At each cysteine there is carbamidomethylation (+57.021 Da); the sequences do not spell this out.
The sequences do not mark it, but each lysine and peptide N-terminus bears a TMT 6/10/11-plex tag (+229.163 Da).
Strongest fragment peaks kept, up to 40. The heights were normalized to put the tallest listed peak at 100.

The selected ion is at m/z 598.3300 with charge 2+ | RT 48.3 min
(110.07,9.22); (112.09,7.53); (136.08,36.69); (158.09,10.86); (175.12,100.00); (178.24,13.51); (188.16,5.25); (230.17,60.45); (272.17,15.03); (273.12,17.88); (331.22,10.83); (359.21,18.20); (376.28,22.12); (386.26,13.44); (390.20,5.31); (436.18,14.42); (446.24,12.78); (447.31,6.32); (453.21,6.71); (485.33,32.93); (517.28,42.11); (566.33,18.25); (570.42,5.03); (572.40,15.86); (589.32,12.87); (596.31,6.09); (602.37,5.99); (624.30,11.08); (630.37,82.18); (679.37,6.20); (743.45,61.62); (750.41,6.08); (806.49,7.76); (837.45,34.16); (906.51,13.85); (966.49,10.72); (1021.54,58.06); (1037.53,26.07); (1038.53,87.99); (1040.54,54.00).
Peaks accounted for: y1+ +R = 175.12, y3+ +YD = 453.21, y5+ +LL = 679.37, y6+ +A = 750.41, y7+ +S = 837.45, b1+ +E = 359.21, b2+ +S = 446.24, b3+ +A = 517.28, b4+ +L = 630.37, b5+ +L = 743.45, b6+ +Y = 906.51, b7+ +D = 1021.54, y1-NH3+ = 158.09, y2-NH3+ = 273.12, y3-NH3+ = 436.18, a1+ = 331.22, a4+ = 602.37, precursor-H2O++ = 589.32, imm. R-NH3 = 112.09, imm. Y = 136.08, intact tag = 230.17
Suggested sequence: ESALLYDR
Confidence in the match: secure, 99%
Modified residues: only the fixed ones; Elemental formula: C50[13C]4H87N12[15N]O17; Theoretical neutral mass: 1194.6447 Da; Precursor mass error: +0.6 ppm; Share of listed intensity explained: 63%; Bonds covered: 7 of 7; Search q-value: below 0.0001; Protein match: Aminopeptidase N (ANPEP, P79171); Residues: 363-370; Organism: Felis catus; Observed mass: 1194.645 Da; Order taken from the database: none

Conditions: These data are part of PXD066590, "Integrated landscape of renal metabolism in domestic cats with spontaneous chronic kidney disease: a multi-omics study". organism=Felis catus. Sample details: material: kidney cortex. The proteins had been digested by trypsin. The measurements were made on Orbitrap Fusion Lumos.